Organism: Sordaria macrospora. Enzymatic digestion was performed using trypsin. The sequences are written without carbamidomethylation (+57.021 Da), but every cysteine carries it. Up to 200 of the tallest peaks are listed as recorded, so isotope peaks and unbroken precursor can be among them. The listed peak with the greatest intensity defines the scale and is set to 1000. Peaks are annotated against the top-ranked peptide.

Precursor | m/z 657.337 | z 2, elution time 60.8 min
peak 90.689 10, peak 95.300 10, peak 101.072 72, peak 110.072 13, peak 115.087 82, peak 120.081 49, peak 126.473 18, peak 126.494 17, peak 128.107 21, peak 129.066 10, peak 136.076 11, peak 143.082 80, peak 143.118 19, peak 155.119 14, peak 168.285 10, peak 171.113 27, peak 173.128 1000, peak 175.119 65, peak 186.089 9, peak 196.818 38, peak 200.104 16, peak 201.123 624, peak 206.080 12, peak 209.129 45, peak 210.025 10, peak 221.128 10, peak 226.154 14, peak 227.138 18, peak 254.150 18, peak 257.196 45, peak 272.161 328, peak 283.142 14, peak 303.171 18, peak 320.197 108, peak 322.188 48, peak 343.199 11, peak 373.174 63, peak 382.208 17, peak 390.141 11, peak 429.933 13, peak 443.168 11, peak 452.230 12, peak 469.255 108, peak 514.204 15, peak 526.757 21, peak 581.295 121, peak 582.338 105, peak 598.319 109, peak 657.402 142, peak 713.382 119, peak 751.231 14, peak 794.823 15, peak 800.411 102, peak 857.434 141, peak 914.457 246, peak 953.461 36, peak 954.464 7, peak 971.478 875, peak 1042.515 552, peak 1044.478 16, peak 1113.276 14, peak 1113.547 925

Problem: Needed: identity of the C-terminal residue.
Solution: R, that is, arginine.

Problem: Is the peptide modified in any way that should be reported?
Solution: Negative.

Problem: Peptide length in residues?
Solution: Number of residues: 13.

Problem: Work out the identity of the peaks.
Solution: 175.119 is y1, 322.188 is y2, 469.255 is y3, 582.338 is y4, 713.382 is y5, 800.411 is y6, 857.434 is y7, 914.457 is y8, 971.478 is y9, 1042.515 is y10, 1113.547 is y11, 201.123 is b2, 272.161 is b3, 343.199 is b4, 452.230 is y3-17, 953.461 is y9-18, 254.150 is b3-18, 382.208 is b5-18, 173.128 is a2, 101.072 is internal AG-28, 115.087 is internal AA-28, 129.066 is internal AG, 143.082 is internal AA, 143.118 is internal VA-28, 171.113 is internal VA, 186.089 is internal AGG, 200.104 is internal AAG, 120.081 is imm F, 954.464 is y9-18 M+1

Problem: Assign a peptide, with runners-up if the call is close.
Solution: TVAAGGGSMLFFR
Probability correct: 0.99

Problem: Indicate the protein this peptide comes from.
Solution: 5-oxoprolinase (SMACR_03136, A0A8S8ZXX1), residues 382 to 394.